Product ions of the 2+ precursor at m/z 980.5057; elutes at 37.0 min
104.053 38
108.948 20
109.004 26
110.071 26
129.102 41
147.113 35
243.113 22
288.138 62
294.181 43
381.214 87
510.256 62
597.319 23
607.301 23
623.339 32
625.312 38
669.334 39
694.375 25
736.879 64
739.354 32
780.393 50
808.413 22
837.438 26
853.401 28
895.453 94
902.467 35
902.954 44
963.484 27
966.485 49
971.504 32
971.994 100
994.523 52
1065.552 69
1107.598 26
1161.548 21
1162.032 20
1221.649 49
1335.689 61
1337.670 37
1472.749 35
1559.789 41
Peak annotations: prec-NH3^2 (971.99) | y8 (895.45) | y3 (381.21) | b10 (1065.55) | y13^2 (736.88) | y4 (510.26) | b3 (288.14) | y12 (1335.69) | y9 (994.52) | y14^2 (780.39) | y11 (1221.65) | b9 (966.49) | y2 (294.18) | a2 (129.10) | y14 (1559.79) | b13^2 (669.33) | immonium M (104.05) | b6 (625.31) | b13 (1337.67) | y1 (147.11) | y13 (1472.75) | y16^2 (902.47) | b7 (739.35) | y5 (623.34) | prec-H2O^2 (971.50) | b8 (853.40) | y10 (1107.60) | immonium H (110.07) | y6 (694.38) | b6-H2O (607.30) | a6 (597.32) | y7 (808.41)
First choice: GVMLSHNNLVSNALESFK (prob. 99%)
Intensity explained: 88% | Bonds covered: 16 of 17 | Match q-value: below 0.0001 | Source protein: Long-chain-fatty-acid--CoA ligase (Celly_2547, F0RIM0) | Precursor neutral mass: 1958.997 Da | Residues the ladder does not order: G1-V2

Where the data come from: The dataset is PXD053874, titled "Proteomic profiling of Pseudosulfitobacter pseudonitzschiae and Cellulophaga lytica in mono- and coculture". Species listed for the study: Cellulophaga lytica and Pseudosulfitobacter pseudonitzschiae. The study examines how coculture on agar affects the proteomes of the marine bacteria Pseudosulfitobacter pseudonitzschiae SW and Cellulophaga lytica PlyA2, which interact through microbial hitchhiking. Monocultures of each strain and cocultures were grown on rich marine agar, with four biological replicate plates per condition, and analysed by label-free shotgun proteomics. The digestion used trypsin. Mass spectrometer Orbitrap Exploris 480, fragmentation HCD.